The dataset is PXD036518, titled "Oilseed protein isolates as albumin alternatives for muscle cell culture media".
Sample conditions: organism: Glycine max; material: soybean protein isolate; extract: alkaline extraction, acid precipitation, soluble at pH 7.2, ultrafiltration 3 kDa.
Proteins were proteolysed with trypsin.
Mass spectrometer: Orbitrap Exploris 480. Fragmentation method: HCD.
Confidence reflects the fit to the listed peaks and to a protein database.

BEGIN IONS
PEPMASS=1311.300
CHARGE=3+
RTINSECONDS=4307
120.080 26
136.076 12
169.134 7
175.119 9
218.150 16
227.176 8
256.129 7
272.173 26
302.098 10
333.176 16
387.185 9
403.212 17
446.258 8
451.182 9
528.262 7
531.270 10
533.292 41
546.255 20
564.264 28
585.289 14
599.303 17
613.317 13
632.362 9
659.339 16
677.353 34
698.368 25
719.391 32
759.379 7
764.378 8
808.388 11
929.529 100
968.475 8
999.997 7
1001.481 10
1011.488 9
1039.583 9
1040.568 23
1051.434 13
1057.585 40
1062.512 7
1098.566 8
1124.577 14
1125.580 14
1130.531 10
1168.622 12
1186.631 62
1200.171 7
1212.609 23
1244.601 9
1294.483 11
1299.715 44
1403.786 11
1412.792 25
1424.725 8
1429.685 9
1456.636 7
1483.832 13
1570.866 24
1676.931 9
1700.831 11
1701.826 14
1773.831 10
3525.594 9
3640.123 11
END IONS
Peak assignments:
mz,ion
218.150,y2
333.176,y3
446.258,y4
533.292,y5
632.362,y6
719.391,y7
929.529,y9
1057.585,y10
1186.631,y11
1299.715,y12
1412.792,y13
1483.832,y14
1570.866,y15
451.182,b4
564.264,b5
677.353,b6
808.388,b7
1039.583,y10-H2O
1040.568,y10-NH3
1168.622,y11-H2O
546.255,b5-H2O
659.339,b6-H2O
227.176,int. LI
387.185,int. SIDA
120.080,immonium F
136.076,immonium Y
Top hit: GYETLIMSDESTESETEQAFLSAILEQPISVSIDAK
Confidence in the match: 99%
PTMs: none; Theoretical neutral mass: 3930.8820 Da; Matched intensity: 60%; Termini: one end was not made by the enzyme